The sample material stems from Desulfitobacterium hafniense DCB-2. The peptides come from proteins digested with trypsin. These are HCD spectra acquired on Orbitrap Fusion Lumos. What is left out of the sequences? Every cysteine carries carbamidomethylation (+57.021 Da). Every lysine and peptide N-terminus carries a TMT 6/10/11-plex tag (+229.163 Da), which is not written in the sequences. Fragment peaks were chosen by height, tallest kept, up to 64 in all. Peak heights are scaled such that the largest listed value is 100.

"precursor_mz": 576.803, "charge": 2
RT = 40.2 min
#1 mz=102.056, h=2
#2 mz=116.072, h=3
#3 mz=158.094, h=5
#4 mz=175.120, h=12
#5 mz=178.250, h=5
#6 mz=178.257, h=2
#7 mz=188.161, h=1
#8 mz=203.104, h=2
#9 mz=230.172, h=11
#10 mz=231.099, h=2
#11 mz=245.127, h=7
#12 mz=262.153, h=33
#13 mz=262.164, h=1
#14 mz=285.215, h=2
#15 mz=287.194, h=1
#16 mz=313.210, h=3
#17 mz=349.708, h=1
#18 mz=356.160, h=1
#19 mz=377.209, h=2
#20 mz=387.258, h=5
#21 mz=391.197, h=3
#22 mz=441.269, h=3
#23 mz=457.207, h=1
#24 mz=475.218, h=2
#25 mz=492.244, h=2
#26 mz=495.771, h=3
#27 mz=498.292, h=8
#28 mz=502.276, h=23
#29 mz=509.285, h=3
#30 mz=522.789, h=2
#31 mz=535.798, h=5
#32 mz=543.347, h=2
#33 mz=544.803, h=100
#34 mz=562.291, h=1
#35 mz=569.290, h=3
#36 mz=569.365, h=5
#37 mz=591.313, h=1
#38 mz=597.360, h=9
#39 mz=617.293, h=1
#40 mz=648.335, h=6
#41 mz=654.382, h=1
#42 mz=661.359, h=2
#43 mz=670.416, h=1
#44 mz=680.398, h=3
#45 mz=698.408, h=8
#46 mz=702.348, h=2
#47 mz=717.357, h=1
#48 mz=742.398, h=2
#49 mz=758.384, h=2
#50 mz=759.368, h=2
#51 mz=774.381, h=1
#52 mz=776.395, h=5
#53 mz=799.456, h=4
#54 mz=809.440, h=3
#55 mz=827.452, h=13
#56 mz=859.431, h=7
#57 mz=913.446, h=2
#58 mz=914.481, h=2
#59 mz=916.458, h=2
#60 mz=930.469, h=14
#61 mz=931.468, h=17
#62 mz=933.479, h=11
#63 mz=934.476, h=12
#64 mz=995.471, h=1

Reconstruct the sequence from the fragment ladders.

With m/z 576.803 and charge 2+, the precursor has a neutral mass of 1151.591 Da.

With water plus a proton (19.018) as the starting point, the y ladder from the C-terminus reads:
y1 175.120: +156.102 = R
y2 262.153: +87.033 = S
y3 391.197: +129.044 = E
y4 492.244: +101.047 = T
y5 591.313: +99.069 = V
y6 648.335: +57.022 = G
y7 776.395: +128.060 = Q
Interval from the last y ion to the full peptide (MH+): 376.20 = M(+15.99) with the terminal +229.16

b fragments, read from the N-terminus, starting with one proton (1.007):
b1 377.209: +376.202 = M(+15.99) with the terminal +229.16
b3 562.291: +185.082 = maybe A + N, or G + Q; order not shown
b4 661.359: +99.068 = V

The peptide in the match is M(ox)QGVTESR, at 1151.581 Da by calculation.

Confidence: secure
Assignments:
102.056,imm(E)
158.094,y(1)-NH3
175.120,y(1)
230.172,whole tag
245.127,y(2)-NH3
262.153,y(2)
377.209,b(1)
391.197,y(3)
441.269,b(2)-CH4SO
475.218,y(4)-NH3
492.244,y(4)
498.292,b(3)-CH4SO
544.803,parent-CH4SO++
562.291,b(3)
591.313,y(5)
597.360,b(4)-CH4SO
648.335,y(6)
661.359,b(4)
698.408,b(5)-CH4SO
758.384,y(7)-H2O
759.368,y(7)-NH3
776.395,y(7)
827.452,b(6)-CH4SO
914.481,b(7)-CH4SO